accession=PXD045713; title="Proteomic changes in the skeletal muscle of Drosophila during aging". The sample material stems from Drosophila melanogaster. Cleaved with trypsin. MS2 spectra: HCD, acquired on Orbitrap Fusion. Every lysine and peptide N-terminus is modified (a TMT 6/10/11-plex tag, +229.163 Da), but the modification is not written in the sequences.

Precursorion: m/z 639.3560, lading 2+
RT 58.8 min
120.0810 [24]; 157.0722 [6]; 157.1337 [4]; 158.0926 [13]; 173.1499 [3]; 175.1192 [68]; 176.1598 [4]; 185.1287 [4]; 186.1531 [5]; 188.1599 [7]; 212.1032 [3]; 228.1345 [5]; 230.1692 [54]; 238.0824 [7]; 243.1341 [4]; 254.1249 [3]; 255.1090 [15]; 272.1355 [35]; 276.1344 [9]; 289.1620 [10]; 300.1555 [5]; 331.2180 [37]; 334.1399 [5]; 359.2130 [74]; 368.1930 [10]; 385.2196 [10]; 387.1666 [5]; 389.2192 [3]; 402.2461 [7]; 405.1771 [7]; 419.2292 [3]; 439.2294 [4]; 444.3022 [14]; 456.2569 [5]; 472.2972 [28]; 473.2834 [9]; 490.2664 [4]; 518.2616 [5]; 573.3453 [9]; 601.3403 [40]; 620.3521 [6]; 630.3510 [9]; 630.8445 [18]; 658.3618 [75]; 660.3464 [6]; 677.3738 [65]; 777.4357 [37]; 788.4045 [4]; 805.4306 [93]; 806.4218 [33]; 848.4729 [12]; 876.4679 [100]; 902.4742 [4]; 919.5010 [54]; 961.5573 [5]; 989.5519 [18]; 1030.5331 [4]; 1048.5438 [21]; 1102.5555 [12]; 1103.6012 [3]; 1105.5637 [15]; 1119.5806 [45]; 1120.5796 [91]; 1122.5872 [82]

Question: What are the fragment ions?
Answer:
| m/z | ion |
|---|---|
| 175.12 | y1 |
| 289.16 | y2 |
| 402.25 | y3 |
| 473.28 | y4 |
| 620.35 | y5 |
| 677.37 | y6 |
| 806.42 | y7 |
| 919.50 | y8 |
| 359.21 | b1 |
| 472.30 | b2 |
| 601.34 | b3 |
| 658.36 | b4 |
| 805.43 | b5 |
| 876.47 | b6 |
| 989.55 | b7 |
| 1103.60 | b8 |
| 158.09 | y1-NH3 |
| 272.14 | y2-NH3 |
| 385.22 | y3-NH3 |
| 456.26 | y4-NH3 |
| 660.35 | y6-NH3 |
| 788.40 | y7-H2O |
| 902.47 | y8-NH3 |
| 331.22 | a1 |
| 444.30 | a2 |
| 573.35 | a3 |
| 777.44 | a5 |
| 848.47 | a6 |
| 961.56 | a7 |
| 630.35 | prec-H2O++ |
| 630.84 | prec-NH3++ |
| 157.13 | int. AL-CO |
| 185.13 | int. AL |
| 228.13 | int. LN |
| 243.13 | int. IE |
| 276.13 | int. GFA |
| 300.16 | int. IEG |
| 334.14 | int. EGF |
| 389.22 | int. GFAL |
| 405.18 | int. EGFA |
| 120.08 | imm. F |
| 230.17 | whole tag |

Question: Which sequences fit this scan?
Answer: {"EIEGFALNR": "99%"}